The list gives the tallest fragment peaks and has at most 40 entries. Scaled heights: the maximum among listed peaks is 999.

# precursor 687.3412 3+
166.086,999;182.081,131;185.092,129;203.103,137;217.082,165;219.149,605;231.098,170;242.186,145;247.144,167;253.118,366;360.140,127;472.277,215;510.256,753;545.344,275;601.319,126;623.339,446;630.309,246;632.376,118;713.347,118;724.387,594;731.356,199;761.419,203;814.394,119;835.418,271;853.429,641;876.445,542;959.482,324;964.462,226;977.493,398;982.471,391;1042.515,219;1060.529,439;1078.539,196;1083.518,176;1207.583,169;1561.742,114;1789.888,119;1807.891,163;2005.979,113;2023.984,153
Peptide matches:
1) FVKGLSEDTTEETLKESF (almost certain, 99%)
Modifications: none; Elemental formula: C91H142N20O34; Calculated mass: 2058.9997 Da; Precursor mass error: +1.0 ppm; Matched intensity: 86%; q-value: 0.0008; Species: Homo sapiens
Fragment ions: 166.086 -> y1, 185.092 -> int. TT-H2O, 203.103 -> int. TT, 217.082 -> int. SE, 219.149 -> a2, 231.098 -> int. TE, 242.186 -> int. LK, 247.144 -> b2, 253.118 -> y2, 360.140 -> int. TEE, 472.277 -> int. ETLK, 510.256 -> y4, 545.344 -> b5, 623.339 -> y5, 632.376 -> b6, 724.387 -> y6, 761.419 -> b7, 835.418 -> y7-H2O, 853.429 -> y7, 876.445 -> b8, 959.482 -> b9-H2O, 964.462 -> y8-H2O, 977.493 -> b9, 982.471 -> y8, 1060.529 -> b10-H2O, 1078.539 -> b10, 1083.518 -> y9, 1207.583 -> b11, 1789.888 -> b16-H2O, 1807.891 -> b16

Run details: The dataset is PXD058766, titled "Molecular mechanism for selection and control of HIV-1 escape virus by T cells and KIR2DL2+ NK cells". The study covers Homo sapiens and Human immunodeficiency virus 1. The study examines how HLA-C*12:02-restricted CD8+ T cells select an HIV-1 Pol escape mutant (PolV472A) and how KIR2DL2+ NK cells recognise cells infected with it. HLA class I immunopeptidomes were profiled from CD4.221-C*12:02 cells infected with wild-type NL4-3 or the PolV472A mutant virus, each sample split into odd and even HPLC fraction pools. Sample details: strain: CD4.221-C*12:02; material: B lymphoblastoid cells; treatment: HIV-1 NL4-3 PolV472A infection; genotype: virus Pol V472A mutant; time: 3 days post infection; extract: HLA class I peptides (W6/32 immunoprecipitation); fraction: odd fraction pool. The analysis was done without digesting the sample with a protease. Instrument used: Q Exactive HF.